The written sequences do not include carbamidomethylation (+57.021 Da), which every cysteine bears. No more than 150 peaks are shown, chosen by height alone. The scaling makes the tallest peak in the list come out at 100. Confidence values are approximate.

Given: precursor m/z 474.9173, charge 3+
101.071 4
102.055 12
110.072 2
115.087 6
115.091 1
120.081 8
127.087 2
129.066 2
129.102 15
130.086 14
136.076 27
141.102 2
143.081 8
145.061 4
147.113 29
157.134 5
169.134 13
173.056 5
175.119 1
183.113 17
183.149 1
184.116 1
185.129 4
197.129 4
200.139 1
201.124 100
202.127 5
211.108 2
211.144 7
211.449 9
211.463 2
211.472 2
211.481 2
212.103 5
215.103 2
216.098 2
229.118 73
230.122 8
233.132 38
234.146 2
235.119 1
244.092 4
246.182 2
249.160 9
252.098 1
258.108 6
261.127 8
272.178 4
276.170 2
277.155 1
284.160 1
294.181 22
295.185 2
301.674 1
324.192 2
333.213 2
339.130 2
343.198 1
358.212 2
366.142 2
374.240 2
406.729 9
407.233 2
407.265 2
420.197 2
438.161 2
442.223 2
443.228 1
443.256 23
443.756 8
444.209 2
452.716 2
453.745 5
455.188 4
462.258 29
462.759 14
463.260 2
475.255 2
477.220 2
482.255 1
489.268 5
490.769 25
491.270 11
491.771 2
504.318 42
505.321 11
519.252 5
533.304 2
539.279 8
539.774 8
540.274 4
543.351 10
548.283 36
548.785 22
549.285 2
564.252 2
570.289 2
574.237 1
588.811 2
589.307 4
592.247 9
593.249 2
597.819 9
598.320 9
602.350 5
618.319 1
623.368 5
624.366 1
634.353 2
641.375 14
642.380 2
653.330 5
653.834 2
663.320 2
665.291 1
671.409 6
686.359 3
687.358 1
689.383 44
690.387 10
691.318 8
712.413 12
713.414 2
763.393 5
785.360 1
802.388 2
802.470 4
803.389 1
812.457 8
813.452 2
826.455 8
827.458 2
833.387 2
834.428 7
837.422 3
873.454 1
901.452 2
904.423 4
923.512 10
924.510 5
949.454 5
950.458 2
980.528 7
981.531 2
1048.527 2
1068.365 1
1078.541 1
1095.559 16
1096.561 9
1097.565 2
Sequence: VEVN[+0.9840]GPNAHPLFK
Reliability: 99%
Not ruled out: none close
Mods: deamidation on N4
Formula: C65H99N17O19
Error: -0.2 ppm
Share of listed intensity explained: 60%
Protein match: Hydroperoxy fatty acid reductase gpx1 (gpx1, P74250)
Residues: 101-113
Observed mass: 1421.730 Da
Order not fixed by the main ion series: V1-E2
Fragment ions:
201.124: a_2
229.118: b_2
504.318: y_4
548.283: y_10(2+)
147.113: y_1
462.258: y_8(2+)
490.769: y_9(2+)
294.181: y_2
548.785: y_10(2+) 13C
1095.559: y_10
129.102: y_1-H2O
130.086: y_1-NH3
462.759: y_8(2+) 13C
641.375: y_5
102.055: imm(E)
712.413: y_6
505.321: y_4 13C
491.270: y_9(2+) 13C
923.512: y_8
597.819: y_11(2+)
1096.561: y_10 13C
598.320: y_11(2+) 13C
120.081: imm(F)
826.455: y_7
539.774: y_10-NH3(2+)
230.122: b_2 13C
211.144: internal PL
980.528: y_9
653.330: y_12-H2O(2+)
924.510: y_8 13C
173.056: internal N[+0.9840]G
212.103: internal PN
453.745: y_8-NH3(2+)
202.127: a_2 13C
145.061: internal N[+0.9840]G-CO
589.307: y_11-NH3(2+)
540.274: y_10-NH3(2+) 13C
713.414: y_6 13C
358.212: internal PLF
981.531: y_9 13C
211.108: b_2-H2O
549.285: y_10(2+) 13C2
420.197: internal PNAH
110.072: imm(H)
491.771: y_9(2+) 13C2
827.458: y_7 13C
407.265: y_3
276.170: y_2-H2O
653.834: y_12-H2O(2+) 13C
642.380: y_5 13C
1097.565: y_10 13C2
295.185: y_2 13C
463.260: y_8(2+) 13C2
215.103: internal VN[+0.9840]
183.149: internal PL-CO
1078.541: y_10-NH3
277.155: y_2-NH3
482.255: y_9-NH3(2+)
235.119: internal HP

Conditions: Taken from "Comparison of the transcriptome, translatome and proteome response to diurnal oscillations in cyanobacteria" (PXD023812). Source species: Synechocystis sp. PCC 6803 substr. GT-I. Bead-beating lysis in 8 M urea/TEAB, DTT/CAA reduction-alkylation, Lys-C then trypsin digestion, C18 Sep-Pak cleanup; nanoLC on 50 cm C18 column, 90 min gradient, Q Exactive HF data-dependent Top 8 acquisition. Recorded for this sample: strain: PCC 6803 substrain GT-I; material: cells; medium: BG-11; setting: turbidostat photobioreactor, artificial day-night light regime, 7% CO2. Digest: trypsin. Recorded with HCD fragmentation (instrument: Q Exactive HF).